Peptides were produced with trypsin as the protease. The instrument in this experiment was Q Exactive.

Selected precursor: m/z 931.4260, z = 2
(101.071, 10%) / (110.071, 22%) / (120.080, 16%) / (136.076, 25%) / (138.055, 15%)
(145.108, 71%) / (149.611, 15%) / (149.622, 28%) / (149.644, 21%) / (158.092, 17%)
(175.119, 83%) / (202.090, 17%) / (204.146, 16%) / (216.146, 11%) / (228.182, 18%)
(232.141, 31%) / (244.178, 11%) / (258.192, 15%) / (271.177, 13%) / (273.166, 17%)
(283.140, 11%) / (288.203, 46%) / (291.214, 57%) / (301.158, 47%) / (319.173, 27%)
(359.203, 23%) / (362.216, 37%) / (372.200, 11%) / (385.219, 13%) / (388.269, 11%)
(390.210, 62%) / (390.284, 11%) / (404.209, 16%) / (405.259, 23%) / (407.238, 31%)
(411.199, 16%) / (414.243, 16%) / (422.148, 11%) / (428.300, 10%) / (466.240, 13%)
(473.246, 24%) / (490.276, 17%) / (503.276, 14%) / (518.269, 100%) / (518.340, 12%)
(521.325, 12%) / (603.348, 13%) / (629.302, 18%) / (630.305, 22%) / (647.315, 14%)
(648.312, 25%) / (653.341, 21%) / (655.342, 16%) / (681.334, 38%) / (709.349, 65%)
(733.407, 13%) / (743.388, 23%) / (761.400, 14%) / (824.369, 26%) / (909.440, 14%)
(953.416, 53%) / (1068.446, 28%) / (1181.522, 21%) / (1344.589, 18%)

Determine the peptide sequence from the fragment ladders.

Precursor at m/z 931.4260 and 2+, hence neutral mass 1860.837 Da.

The y ions, taken from the C-terminus, build up from water plus a proton (19.018):
y1 175.119: +156.101 = R
y2 288.203: +113.084 = L/I
y 709.349: +421.146 = a stretch of undetermined residues
y 824.369: +115.020 = a gap consistent with D
y 953.416: +129.047 = E
y 1068.446: +115.030 = D
y 1181.522: +113.076 = L/I
y 1344.589: +163.067 = Y
Spacing between the final y ion and MH+: 517.26 = a stretch of undetermined residues

b series, reading in from the N-terminus, initial value a proton (1.007):
b1 232.141: +231.134 = S with the terminal +144.10
b2 319.173: +87.032 = S
b3 390.210: +71.037 = A
b4 518.269: +128.059 = Q
b5 681.334: +163.065 = Y
b7 909.440: +228.106 = possibly D + L/I, or E + V, or M + P (order not shown)

Putting the steps together: [+144.1021]-SSAQYLDE(115.020 Da)(421.146 Da)LR. This is not a full sequence. Mass does not tell L from I, so L stands for either.

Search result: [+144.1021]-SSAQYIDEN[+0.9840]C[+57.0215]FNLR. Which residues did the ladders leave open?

Gap 115.020 -> N[+0.9840] (115.027)
Gap 421.146 -> C[+57.0215]FN (421.142)
Peptide mass: 1860.843 Da (calculated).

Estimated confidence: 0.95
What each peak is:
175.12  y1
288.20  y2
709.35  y5
824.37  y6
953.42  y7
1068.45  y8
1181.52  y9
1344.59  y10
232.14  b1
319.17  b2
390.21  b3
518.27  b4
681.33  b5
909.44  b7
158.09  y1-NH3
271.18  y2-NH3
385.22  y3-NH3
372.20  b3-H2O
204.15  a1
362.22  a3
490.28  a4
653.34  a5
422.15  int(C[+57.0215]FN)
101.07  Q immonium
120.08  F immonium
136.08  Y immonium
145.11  whole tag